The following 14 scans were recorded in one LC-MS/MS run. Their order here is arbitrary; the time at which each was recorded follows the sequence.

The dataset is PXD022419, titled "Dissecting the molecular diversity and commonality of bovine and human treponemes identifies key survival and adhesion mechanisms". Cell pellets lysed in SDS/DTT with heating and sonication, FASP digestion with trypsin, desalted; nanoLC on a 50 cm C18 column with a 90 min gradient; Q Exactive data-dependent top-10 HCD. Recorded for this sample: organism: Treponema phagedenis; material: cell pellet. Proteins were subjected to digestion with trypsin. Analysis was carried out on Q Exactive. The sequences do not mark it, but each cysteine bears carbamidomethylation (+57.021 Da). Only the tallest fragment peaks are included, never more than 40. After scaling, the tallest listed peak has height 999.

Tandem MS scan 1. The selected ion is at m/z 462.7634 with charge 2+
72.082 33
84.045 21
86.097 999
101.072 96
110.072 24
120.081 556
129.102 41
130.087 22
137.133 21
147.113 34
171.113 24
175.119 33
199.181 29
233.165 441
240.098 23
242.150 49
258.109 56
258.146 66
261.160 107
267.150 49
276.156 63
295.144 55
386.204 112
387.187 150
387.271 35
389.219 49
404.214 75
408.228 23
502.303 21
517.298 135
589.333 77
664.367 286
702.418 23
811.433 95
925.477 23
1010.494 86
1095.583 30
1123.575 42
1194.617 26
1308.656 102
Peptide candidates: {"LFFLQEK": 0.99}
Annotated peaks: {"86.097": "L/I immonium", "120.081": "F immonium", "233.165": "a2", "664.367": "y5", "387.187": "y3-NH3", "517.298": "y4", "386.204": "y3-H2O", "261.160": "b2", "101.072": "Q immonium", "811.433": "y6", "404.214": "y3", "258.146": "y2-H2O", "276.156": "y2", "258.109": "internal-QE", "295.144": "internal-FF", "389.219": "internal-FLQ", "267.150": "internal-FF-CO", "129.102": "y1-H2O", "147.113": "y1", "240.098": "internal-QE-H2O", "408.228": "b3", "130.087": "y1-NH3", "84.045": "E-H2O immonium"}
Probable co-eluting peptide: IGAQHHTAHGLANALLISDVIR (5+), giving b2 171.113, y1 175.119, b3 242.150, y3 387.271, y5 589.333, y6 702.418, b10 1010.494, b11 1123.575, b12 1194.617, b13 1308.656
RT (min): 54.7

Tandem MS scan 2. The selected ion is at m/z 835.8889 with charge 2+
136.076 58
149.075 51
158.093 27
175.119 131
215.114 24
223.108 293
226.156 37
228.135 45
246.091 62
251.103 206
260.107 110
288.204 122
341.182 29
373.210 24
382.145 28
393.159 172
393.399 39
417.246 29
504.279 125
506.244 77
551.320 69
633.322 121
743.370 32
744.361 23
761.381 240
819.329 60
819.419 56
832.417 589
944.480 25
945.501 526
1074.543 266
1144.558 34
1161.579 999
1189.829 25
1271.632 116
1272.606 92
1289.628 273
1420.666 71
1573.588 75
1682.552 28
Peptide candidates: {"SYMQSELAQESEIR": 0.99}
Annotated peaks: {"1161.579": "y10", "832.417": "y7", "945.501": "y8", "223.108": "a2", "1289.628": "y11", "1074.543": "y9", "761.381": "y6", "251.103": "b2", "175.119": "y1", "504.279": "y4", "288.204": "y2", "633.322": "y5", "1271.632": "y11-H2O", "260.107": "internal-MQ", "1272.606": "y11-NH3", "1420.666": "y12", "136.076": "Y immonium", "1144.558": "y10-NH3", "743.370": "y6-H2O", "417.246": "y3", "382.145": "b3", "158.093": "y1-NH3", "744.361": "y6-NH3"}
RT (min): 46.2

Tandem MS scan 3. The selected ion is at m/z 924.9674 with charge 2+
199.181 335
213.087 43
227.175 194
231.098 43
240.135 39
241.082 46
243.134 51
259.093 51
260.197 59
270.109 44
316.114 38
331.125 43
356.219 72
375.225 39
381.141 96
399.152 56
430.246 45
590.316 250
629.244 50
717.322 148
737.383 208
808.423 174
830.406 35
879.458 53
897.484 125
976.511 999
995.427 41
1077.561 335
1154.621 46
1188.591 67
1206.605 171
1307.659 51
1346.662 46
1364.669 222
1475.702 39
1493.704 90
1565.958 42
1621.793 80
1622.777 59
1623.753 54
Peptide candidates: {"LIEEGTETPAAFSQDLK": 0.99}
Annotated peaks: {"976.511": "y9", "199.181": "a2", "1077.561": "y10", "590.316": "y5", "1364.669": "y13", "737.383": "y6", "227.175": "b2", "808.423": "y7", "1206.605": "y11", "1493.704": "y14", "356.219": "b3", "1188.591": "y11-H2O", "260.197": "y2", "879.458": "y8", "243.134": "internal-IE", "1307.659": "y12", "259.093": "internal-EE", "1346.662": "b13", "241.082": "internal-EE-H2O", "331.125": "internal-SQD", "231.098": "internal-TE", "213.087": "internal-TE-H2O", "240.135": "internal-PAA", "375.225": "y3", "1475.702": "y14-H2O", "316.114": "internal-EEG"}
RT (min): 52.1

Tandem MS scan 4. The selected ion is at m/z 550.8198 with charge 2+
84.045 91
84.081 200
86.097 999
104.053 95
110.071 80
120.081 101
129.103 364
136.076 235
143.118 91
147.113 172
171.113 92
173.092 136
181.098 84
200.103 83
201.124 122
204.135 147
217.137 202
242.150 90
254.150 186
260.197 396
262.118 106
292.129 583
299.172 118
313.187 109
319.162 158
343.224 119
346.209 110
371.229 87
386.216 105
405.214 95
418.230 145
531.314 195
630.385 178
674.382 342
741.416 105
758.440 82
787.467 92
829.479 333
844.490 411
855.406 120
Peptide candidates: {"ATVAQVLVDGK": 0.99}
Annotated peaks: {"86.097": "L/I immonium", "129.103": "y1-H2O", "829.479": "y8", "84.081": "K-NH3 immonium", "531.314": "y5", "254.150": "b3-H2O", "630.385": "y6", "147.113": "y1", "319.162": "y3", "204.135": "y2", "418.230": "y4", "173.092": "b2", "299.172": "internal-VAQ", "741.416": "y7-NH3", "84.045": "Q-NH3 immonium", "758.440": "y7"}
Probable co-eluting peptide: AAIGLGSALAQK (2+), giving b4 313.187, y3 346.209, y7 674.382, y8 787.467, y9 844.490
RT (min): 42.5

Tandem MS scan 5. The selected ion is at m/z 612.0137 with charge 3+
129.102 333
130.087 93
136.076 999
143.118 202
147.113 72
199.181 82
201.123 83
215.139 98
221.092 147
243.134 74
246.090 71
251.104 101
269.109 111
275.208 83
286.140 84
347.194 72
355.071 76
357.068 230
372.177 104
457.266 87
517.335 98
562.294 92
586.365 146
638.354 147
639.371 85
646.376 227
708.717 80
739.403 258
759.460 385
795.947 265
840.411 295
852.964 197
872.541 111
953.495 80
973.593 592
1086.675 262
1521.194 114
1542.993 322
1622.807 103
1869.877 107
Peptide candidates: {"YGLEGEVLTLIEELKK": 0.99}
Annotated peaks: {"136.076": "Y immonium", "973.593": "y8", "759.460": "y6", "129.102": "y1-H2O", "1086.675": "y9", "646.376": "y5", "221.092": "b2", "872.541": "y7", "372.177": "internal-IEE", "517.335": "y4", "215.139": "internal-LT", "130.087": "y1-NH3", "457.266": "internal-TLIE", "286.140": "internal-GEV", "275.208": "y2", "243.134": "internal-LE", "147.113": "y1"}
RT (min): 88.8

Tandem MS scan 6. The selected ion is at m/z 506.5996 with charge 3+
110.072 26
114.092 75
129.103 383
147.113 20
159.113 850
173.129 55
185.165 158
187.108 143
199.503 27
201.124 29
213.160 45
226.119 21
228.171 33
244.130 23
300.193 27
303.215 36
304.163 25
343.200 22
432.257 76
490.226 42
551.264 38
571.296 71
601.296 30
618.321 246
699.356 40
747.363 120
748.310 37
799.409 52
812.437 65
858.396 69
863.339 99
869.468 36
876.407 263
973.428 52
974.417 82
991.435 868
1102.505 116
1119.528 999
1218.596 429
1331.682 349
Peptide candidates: {"SVIVKDEEGEERK": 0.99}
Annotated peaks: {"1119.528": "y9", "991.435": "y8", "159.113": "a2", "1218.596": "y10", "129.103": "y1-H2O", "1331.682": "y11", "876.407": "y7", "618.321": "y5", "185.165": "internal-VI-CO", "187.108": "b2", "747.363": "y6", "1102.505": "y9-NH3", "974.417": "y8-NH3", "432.257": "y3", "858.396": "y7-H2O", "973.428": "y8-H2O", "213.160": "internal-VI", "551.264": "y9-H2O²⁺", "303.215": "y2", "228.171": "internal-VK", "601.296": "y5-NH3", "300.193": "b3", "244.130": "internal-KD", "343.200": "internal-VKD", "147.113": "y1"}
RT (min): 18.3

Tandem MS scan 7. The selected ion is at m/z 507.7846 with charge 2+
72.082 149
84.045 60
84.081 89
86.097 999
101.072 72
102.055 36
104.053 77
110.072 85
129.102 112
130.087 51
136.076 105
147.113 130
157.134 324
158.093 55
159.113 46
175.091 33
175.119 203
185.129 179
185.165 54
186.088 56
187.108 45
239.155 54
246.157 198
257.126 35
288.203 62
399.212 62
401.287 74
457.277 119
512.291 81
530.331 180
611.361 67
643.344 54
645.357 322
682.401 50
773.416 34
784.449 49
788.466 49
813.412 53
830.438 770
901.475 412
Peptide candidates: {"LAGQDEIIR": 0.99}
Annotated peaks: {"86.097": "L/I immonium", "830.438": "y7", "901.475": "y8", "157.134": "a2", "645.357": "y5", "175.119": "y1", "530.331": "y4", "185.129": "b2", "401.287": "y3", "101.072": "Q immonium", "288.203": "y2", "84.045": "E-H2O immonium", "186.088": "internal-GQ", "158.093": "y1-NH3", "813.412": "y7-NH3", "102.055": "E immonium", "257.126": "internal-AGQ", "773.416": "y6"}
Probable co-eluting peptide: MAQNAGYTAVISHR (3+), giving y3 399.212, y4 512.291, y5 611.361, y6 682.401
RT (min): 34.2

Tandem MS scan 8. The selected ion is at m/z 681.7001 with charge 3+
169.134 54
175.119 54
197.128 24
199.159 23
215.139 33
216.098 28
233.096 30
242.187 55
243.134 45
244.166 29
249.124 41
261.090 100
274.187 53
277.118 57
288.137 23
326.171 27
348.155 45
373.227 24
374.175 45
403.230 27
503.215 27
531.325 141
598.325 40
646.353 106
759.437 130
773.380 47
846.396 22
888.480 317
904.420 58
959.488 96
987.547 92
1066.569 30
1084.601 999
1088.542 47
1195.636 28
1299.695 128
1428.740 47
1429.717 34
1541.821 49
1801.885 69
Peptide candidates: {"LKMEIESQPVELDKVER": 0.99}
Annotated peaks: {"1084.601": "y9", "888.480": "y7", "531.325": "y4", "759.437": "y6", "1299.695": "y11", "646.353": "y5", "261.090": "internal-ME", "959.488": "b8", "987.547": "y8", "242.187": "b2", "175.119": "y1", "169.134": "internal-PV-CO", "1541.821": "y13", "1428.740": "y12", "374.175": "internal-MEI", "243.134": "internal-EI", "598.325": "b5-NH3", "215.139": "internal-EI-CO", "233.096": "internal-ME-CO", "1195.636": "y10-NH3", "216.098": "internal-SQ", "326.171": "internal-PVE", "503.215": "internal-MEIE", "403.230": "y3", "373.227": "b3", "197.128": "internal-PV"}
RT (min): 44.0

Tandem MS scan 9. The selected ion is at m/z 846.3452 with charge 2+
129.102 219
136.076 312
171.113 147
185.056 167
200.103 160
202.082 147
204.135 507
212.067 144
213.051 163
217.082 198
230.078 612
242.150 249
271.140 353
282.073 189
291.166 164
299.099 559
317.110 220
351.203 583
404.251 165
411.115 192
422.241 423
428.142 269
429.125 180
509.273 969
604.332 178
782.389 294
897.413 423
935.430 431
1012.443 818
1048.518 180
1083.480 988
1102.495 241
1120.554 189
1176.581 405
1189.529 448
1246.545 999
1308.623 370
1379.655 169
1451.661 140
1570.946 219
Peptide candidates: {"DNSEYADDCISAFGK": 0.99}
Annotated peaks: {"1246.545": "y11", "1083.480": "y10", "509.273": "y5", "1012.443": "y9", "230.078": "b2", "351.203": "y3", "299.099": "b3-H2O", "204.135": "y2", "422.241": "y4", "897.413": "y8", "136.076": "Y immonium", "782.389": "y7", "428.142": "b4-H2O", "317.110": "b3", "129.102": "y1-H2O", "217.082": "internal-SE", "429.125": "b4-NH3", "213.051": "b2-NH3", "202.082": "a2", "212.067": "b2-H2O"}
RT (min): 51.3

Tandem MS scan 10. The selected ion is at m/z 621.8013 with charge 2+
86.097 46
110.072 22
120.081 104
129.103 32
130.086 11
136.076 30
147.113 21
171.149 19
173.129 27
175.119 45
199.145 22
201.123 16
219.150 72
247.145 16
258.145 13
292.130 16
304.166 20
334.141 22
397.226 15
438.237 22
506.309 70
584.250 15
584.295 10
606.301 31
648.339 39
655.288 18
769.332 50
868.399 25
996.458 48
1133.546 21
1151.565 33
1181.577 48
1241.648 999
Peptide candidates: {"FVGAVNACNYK": 0.99}
Annotated peaks: {"120.081": "F immonium", "219.150": "a2", "769.332": "y6", "996.458": "y9", "129.103": "y1-H2O", "136.076": "Y immonium", "868.399": "y7", "147.113": "y1", "304.166": "b3", "655.288": "y5", "247.145": "b2", "584.250": "y4", "130.086": "y1-NH3"}
RT (min): 33.1

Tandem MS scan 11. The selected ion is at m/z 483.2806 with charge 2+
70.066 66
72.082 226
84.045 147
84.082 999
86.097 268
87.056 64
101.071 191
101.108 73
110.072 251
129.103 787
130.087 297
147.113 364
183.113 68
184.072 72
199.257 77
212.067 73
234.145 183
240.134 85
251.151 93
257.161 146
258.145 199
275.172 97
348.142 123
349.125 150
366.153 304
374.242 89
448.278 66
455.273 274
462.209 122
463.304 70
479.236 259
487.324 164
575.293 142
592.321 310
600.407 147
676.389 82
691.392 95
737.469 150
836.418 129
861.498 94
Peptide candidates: {"NNHILVQK": 0.99}
Annotated peaks: {"84.082": "K-NH3 immonium", "129.103": "y1-H2O", "147.113": "y1", "592.321": "b5", "366.153": "b3", "130.087": "y1-NH3", "86.097": "L/I immonium", "479.236": "b4", "110.072": "H immonium", "72.082": "V immonium", "258.145": "y2-NH3", "101.071": "Q immonium", "487.324": "y4", "349.125": "b3-NH3", "737.469": "y6", "84.045": "Q-NH3 immonium", "600.407": "y5", "257.161": "y2-H2O", "575.293": "b5-NH3", "348.142": "b3-H2O", "462.209": "b4-NH3", "275.172": "y2", "691.392": "b6", "251.151": "internal-HI", "374.242": "y3", "212.067": "b2-NH3", "101.108": "K immonium", "463.304": "internal-HILV", "87.056": "a1"}
RT (min): 18.8

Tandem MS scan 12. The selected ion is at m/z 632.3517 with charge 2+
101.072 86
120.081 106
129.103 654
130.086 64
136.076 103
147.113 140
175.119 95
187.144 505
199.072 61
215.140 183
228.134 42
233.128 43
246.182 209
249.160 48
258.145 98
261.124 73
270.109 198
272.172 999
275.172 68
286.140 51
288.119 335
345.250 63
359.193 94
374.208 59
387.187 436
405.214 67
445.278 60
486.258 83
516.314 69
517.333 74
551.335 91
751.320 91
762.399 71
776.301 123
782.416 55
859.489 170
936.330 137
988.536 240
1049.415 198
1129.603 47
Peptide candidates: {"FKETELAAVQK": 0.99}
Annotated peaks: {"129.103": "y1-H2O", "988.536": "y9", "859.489": "y8", "147.113": "y1", "120.081": "F immonium", "258.145": "y2-NH3", "101.072": "Q immonium", "516.314": "y5", "275.172": "y2", "405.214": "b3", "130.086": "y1-NH3", "445.278": "y4"}
RT (min): 30.7

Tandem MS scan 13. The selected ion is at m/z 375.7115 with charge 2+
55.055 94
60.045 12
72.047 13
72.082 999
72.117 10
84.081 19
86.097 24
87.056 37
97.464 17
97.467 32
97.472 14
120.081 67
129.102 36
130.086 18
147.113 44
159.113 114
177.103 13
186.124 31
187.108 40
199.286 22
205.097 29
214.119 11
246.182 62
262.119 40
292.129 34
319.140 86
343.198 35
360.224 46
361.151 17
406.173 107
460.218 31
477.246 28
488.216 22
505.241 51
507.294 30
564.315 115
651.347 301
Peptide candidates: {"VSGFNVK": 0.99}
Annotated peaks: {"72.082": "V immonium", "651.347": "y6", "564.315": "y5", "159.113": "a2", "406.173": "internal-SGFN", "319.140": "internal-GFN", "120.081": "F immonium", "246.182": "y2", "505.241": "b5", "360.224": "y3", "147.113": "y1", "262.119": "internal-FN", "187.108": "b2", "87.056": "N immonium", "129.102": "y1-H2O", "343.198": "y3-NH3", "292.129": "internal-SGF", "186.124": "internal-NV-CO", "507.294": "y4", "205.097": "internal-GF", "477.246": "a5", "488.216": "b5-NH3", "84.081": "K-NH3 immonium", "130.086": "y1-NH3", "177.103": "internal-GF-CO", "60.045": "S immonium", "214.119": "internal-NV"}
RT (min): 27.8

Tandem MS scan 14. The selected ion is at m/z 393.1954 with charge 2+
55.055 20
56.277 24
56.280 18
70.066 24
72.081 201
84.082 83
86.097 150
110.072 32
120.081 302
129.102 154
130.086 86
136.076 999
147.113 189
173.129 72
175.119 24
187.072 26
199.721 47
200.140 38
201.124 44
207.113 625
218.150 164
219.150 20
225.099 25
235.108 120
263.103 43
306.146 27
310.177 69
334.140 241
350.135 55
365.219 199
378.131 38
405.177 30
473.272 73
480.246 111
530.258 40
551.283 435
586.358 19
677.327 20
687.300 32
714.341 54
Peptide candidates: {"AYADFAK": 0.99}
Annotated peaks: {"136.076": "Y immonium", "207.113": "a2", "551.283": "y5", "120.081": "F immonium", "334.140": "internal-ADF", "365.219": "y3", "147.113": "y1", "218.150": "y2", "129.102": "y1-H2O", "235.108": "b2", "480.246": "y4", "130.086": "y1-NH3", "84.082": "K-NH3 immonium", "350.135": "internal-YAD", "714.341": "y6", "201.124": "y2-NH3", "263.103": "internal-DF", "200.140": "y2-H2O", "405.177": "internal-ADFA", "306.146": "b3", "187.072": "internal-AD"}
RT (min): 30.6